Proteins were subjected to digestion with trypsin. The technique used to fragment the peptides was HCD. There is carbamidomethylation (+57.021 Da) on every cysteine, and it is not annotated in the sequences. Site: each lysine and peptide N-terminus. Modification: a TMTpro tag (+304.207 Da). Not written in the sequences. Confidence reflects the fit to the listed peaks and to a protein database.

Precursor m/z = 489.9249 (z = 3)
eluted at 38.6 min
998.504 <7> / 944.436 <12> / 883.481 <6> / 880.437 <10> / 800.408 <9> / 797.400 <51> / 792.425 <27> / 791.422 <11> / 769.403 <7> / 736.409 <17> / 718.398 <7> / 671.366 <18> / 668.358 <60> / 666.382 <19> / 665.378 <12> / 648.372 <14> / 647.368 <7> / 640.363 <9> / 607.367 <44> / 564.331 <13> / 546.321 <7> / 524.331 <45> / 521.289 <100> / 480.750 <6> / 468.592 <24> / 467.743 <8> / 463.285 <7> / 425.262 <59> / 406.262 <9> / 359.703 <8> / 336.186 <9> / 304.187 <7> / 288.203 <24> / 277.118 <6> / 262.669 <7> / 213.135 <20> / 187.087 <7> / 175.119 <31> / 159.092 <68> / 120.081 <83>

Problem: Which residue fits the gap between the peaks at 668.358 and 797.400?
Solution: The gap amounts to 129.042; the matching residue is glutamate (E) at residue mass 129.043.

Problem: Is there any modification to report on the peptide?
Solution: Yes, the peptide is modified: oxidation on M5.

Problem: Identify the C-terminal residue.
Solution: Residue: arginine (R).

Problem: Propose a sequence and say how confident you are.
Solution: {"TDFEM[+15.9949]VHLR": "99%"}

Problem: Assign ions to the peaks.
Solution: 120.081 Imm-F, 175.119 y1, 213.135 y3²⁺, 262.669 y4²⁺, 277.118 internal FE, 288.203 y2, 304.187 y5-CH4SO²⁺, 336.186 y5²⁺, 406.262 b1, 425.262 y3, 468.592 parent-CH4SO³⁺, 521.289 b2, 524.331 y4, 607.367 y5-CH4SO, 640.363 a3, 668.358 b3, 671.366 y5, 736.409 y6-CH4SO, 769.403 a4, 797.400 b4, 800.408 y6, 880.437 b5-CH4SO, 883.481 y7-CH4SO, 944.436 b5, 998.504 y8-CH4SO

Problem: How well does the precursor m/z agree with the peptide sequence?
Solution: The theoretical value, m/z 489.9244, yields a relative error of +1.1 ppm.

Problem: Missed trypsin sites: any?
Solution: None.